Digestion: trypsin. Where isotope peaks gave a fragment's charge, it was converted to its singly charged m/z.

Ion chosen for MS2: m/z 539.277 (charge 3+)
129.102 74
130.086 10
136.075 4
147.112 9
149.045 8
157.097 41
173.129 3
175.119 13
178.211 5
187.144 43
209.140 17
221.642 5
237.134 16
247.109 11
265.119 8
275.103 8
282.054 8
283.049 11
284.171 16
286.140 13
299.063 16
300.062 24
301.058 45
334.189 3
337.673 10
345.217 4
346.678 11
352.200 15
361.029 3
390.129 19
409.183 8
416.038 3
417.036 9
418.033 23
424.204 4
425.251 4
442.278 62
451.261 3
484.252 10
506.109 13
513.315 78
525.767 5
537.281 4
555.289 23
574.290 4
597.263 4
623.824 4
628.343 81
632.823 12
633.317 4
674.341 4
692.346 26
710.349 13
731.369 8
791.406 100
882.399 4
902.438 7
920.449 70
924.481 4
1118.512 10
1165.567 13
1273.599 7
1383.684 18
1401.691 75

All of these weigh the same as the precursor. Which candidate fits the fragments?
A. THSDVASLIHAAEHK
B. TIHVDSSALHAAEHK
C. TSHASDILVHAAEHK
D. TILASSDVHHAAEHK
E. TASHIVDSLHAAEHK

B fits best.

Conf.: almost certain, 99%
Assigned peaks:
129.102  y1-H2O
130.086  y1-NH3
147.112  y1
187.144  a2
284.171  y2
334.189  b3-H2O
337.673  y6-H2O++
346.678  y6++
352.200  b3
409.183  internal-HAAE
451.261  b4
484.252  y4
525.767  y10++
537.281  y5-H2O
555.289  y5
623.824  y12-H2O++
632.823  y12++
674.341  y6-H2O
692.346  y6
924.481  b9
1165.567  y11
1383.684  y13-H2O
1401.691  y13